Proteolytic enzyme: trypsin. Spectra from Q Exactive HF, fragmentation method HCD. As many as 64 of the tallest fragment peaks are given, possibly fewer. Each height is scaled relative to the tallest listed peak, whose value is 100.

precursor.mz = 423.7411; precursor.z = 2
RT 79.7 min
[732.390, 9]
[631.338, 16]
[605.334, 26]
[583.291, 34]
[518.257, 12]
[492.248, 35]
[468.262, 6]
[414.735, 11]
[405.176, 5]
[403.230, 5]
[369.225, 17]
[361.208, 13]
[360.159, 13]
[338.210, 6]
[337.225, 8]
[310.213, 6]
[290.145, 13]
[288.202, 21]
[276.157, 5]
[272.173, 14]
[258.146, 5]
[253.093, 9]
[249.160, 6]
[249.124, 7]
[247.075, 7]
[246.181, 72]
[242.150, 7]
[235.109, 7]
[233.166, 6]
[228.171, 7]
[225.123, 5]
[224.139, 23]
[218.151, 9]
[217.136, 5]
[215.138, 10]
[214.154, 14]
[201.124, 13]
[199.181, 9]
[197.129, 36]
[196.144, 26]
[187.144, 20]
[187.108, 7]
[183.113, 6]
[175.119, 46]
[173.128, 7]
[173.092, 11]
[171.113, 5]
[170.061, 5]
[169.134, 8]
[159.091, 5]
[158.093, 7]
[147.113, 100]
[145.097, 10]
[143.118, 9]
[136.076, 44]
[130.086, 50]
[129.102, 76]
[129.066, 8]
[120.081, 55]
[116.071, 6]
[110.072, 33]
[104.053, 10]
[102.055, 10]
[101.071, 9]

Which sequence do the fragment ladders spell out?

Neutral mass 845.468 Da (precursor m/z 423.7411, 2+).

y fragments, read from the C-terminus, starting with one water and one proton (19.018):
y1 147.113: +128.095 = K
y2 246.181: +99.068 = V
y3 361.208: +115.027 = D
y4 492.248: +131.040 = M
y5 605.334: +113.086 = L/I
Delta (MH+ - last y): 241.14 = a gap, perhaps L/I + Q

Sequence with mass gaps: [gap 241.14]LMDVK. Each L may be isoleucine.

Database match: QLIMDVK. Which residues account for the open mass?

QL weighs 241.143, for the gap of 241.14.
Its calculated mass is 845.468 Da, and the precursor gives 845.468.

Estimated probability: 99%
Marked peaks:
147.113 → y1 +K
246.181 → y2 +V
361.208 → y3 +D
492.248 → y4 +M
605.334 → y5 +I
242.150 → b2 +QL
129.102 → y1-H2O
130.086 → y1-NH3
228.171 → y2-H2O
224.139 → b2-H2O
225.123 → b2-NH3
337.225 → b3-H2O
338.210 → b3-NH3
468.262 → b4-H2O
583.291 → b5-H2O
101.071 → a1
214.154 → a2
414.735 → p-H2O++
360.159 → int(IMD)
104.053 → imm(M)